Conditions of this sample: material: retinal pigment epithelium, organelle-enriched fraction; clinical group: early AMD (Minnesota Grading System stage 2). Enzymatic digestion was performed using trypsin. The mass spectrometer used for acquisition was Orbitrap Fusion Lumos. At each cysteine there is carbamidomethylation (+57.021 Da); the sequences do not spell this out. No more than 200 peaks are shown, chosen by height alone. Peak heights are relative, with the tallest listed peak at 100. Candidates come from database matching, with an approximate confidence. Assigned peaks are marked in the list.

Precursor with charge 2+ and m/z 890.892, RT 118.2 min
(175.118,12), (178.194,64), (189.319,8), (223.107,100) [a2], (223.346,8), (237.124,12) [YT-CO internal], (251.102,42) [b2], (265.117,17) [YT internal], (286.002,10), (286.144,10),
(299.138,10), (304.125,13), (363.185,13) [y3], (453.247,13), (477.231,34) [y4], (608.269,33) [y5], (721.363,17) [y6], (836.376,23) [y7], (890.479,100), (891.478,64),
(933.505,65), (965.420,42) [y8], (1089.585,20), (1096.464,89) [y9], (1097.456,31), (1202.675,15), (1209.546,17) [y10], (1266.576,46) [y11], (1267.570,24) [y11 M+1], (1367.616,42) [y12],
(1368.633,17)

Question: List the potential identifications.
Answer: SYYTGIMEDIMNSEK
Reliability: confident, 99%

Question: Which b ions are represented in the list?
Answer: b2.